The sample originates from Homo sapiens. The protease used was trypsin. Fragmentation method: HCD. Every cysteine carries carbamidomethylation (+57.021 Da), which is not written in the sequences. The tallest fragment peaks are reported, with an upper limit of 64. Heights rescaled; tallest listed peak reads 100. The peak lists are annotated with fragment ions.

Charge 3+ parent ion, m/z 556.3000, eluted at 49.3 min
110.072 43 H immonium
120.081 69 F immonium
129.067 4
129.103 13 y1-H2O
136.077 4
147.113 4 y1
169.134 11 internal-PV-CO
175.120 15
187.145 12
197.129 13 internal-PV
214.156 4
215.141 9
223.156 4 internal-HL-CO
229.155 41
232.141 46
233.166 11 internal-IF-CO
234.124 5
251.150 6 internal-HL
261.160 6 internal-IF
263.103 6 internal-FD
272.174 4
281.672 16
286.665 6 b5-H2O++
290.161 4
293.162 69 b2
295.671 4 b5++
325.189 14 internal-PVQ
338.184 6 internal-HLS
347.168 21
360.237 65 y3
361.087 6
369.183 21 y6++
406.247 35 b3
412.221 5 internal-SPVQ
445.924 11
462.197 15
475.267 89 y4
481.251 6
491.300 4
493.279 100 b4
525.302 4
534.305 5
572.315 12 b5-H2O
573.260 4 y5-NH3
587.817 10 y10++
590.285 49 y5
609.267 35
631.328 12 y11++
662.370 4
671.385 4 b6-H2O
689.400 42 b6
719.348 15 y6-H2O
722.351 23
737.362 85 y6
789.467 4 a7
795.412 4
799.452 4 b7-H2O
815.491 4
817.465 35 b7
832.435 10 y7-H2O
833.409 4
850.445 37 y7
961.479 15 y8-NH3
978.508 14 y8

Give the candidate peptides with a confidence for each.
(+42.01)-LHLSPVQIFDDGRK
Chance of being right: 90%
Other possibilities: nothing close

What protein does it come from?
T-cell surface protein tactile (CD96, P40200), residues 231 to 244.

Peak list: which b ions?
b2, b3, b4, b5, b6 and b7.

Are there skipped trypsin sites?
Cleavage was missed after R13, for a total of 1.

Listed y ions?
y1, y3, y4, y5, y6, y7, y8, y10 and y11.